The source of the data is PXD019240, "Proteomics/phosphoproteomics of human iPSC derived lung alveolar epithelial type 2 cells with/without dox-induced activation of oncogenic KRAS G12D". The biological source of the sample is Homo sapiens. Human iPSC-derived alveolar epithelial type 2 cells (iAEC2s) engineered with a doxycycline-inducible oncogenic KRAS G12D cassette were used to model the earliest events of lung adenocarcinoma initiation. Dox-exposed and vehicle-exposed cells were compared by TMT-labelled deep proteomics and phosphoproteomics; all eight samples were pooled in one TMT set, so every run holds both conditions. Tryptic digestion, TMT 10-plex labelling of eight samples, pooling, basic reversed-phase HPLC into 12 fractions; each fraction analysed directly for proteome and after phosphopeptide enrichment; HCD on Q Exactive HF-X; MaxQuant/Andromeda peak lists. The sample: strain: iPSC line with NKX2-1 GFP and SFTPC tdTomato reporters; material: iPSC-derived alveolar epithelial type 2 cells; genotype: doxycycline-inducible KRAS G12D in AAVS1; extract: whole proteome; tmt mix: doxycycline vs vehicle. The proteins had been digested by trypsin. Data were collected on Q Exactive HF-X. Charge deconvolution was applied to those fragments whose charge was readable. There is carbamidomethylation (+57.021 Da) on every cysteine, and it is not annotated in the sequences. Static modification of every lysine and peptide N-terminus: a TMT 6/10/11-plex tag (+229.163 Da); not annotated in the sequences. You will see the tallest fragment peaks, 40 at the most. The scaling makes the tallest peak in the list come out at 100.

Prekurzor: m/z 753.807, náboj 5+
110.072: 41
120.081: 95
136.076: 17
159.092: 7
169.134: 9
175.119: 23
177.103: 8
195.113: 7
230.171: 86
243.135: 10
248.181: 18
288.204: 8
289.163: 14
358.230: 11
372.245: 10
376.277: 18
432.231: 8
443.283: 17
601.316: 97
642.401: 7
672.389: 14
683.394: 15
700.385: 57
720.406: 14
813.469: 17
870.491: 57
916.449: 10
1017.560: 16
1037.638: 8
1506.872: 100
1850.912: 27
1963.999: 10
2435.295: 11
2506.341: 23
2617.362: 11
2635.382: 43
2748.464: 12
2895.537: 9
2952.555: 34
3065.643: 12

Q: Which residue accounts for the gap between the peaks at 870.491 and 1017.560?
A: Gap of 147.069 observed, consistent with residue mass 147.068 for phenylalanine (F).

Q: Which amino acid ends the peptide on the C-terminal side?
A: It is arginine (R).

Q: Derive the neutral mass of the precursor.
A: In daltons, 3763.999, from (m/z − 1.00728) × 5.

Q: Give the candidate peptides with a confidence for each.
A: QQDVLGFLEANKIGFEEKDIAANEENR
Confidence in the match: 99%
Alternatives: n/a

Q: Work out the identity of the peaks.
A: 175.119: y1; 289.163: y2; 916.449: y8; 1850.912: y14; 1963.999: y15; 2435.295: y17; 2506.341: y18; 2635.382: y19; 2748.464: y20; 2895.537: y21; 2952.555: y22; 3065.643: y23; 358.230: b1; 601.316: b3; 700.385: b4; 813.469: b5; 870.491: b6; 1017.560: b7; 2617.362: y19-H2O; 672.389: a4; 243.135: int. LE; 120.081: F immonium; 230.171: cleaved tag

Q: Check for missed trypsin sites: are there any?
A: The missed-cleavage count is 2, with no cut after K12 and K18.